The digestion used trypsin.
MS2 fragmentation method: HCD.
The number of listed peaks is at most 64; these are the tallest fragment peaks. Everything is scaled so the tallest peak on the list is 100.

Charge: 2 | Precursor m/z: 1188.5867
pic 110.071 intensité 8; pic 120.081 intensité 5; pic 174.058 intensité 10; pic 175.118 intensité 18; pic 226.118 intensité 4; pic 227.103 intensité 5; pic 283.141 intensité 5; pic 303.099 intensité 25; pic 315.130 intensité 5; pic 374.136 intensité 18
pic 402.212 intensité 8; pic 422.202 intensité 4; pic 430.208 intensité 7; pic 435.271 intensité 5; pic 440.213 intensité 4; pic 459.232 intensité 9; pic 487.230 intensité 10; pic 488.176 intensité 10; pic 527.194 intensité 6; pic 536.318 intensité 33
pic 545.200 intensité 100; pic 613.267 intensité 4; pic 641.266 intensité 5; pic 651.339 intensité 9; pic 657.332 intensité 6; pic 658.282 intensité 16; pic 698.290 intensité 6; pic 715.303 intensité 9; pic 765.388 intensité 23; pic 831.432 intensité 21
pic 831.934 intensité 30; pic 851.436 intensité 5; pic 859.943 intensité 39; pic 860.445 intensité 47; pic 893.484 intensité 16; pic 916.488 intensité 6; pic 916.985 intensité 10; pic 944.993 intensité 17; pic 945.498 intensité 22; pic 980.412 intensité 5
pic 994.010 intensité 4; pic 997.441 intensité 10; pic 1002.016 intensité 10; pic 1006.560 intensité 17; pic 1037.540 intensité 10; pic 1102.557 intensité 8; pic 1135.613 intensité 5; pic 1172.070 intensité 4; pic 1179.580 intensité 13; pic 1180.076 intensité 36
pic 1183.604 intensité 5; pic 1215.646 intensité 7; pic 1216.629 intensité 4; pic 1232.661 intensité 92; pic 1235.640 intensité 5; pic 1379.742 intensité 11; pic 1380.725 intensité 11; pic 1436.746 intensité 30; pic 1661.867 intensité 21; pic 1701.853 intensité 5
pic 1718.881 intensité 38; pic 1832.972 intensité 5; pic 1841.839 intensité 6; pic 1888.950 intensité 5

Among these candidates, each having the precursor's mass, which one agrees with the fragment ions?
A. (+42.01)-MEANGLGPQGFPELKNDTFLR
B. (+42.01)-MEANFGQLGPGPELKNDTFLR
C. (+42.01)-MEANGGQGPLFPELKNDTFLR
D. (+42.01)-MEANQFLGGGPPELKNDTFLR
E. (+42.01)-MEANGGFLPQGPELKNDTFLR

A: (+42.01)-MEANGLGPQGFPELKNDTFLR.

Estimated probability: 99%
Assignments: 175.118 = y1, 435.271 = y3, 536.318 = y4, 651.339 = y5, 765.388 = y6, 893.484 = y7, 1006.560 = y8, 1135.613 = y9, 1232.661 = y10, 1379.742 = y11, 1436.746 = y12, 1661.867 = y14, 831.432 = y14^2, 1718.881 = y15, 859.943 = y15^2, 916.488 = y16^2, 944.993 = y17^2, 1002.016 = y18^2, 1037.540 = y19^2, 174.058 = b1, 303.099 = b2, 374.136 = b3, 488.176 = b4, 545.200 = b5, 658.282 = b6, 715.303 = b7, 997.441 = b10, 1215.646 = y10-NH3, 1701.853 = y15-NH3, 851.436 = y15-NH3^2, 527.194 = b5-H2O, 641.266 = b6-NH3, 698.290 = b7-NH3, 980.412 = b10-NH3, 1179.580 = parent-H2O^2, 1180.076 = parent-NH3^2, 226.118 = int. PQ, 227.103 = int. PE, 283.141 = int. GPQ, 315.130 = int. EAN, 430.208 = int. PQGF, 120.081 = imm(F), 831.934 = y14^2 iso1, 860.445 = y15^2 iso1, 916.985 = y16^2 iso1, 945.498 = y17^2 iso1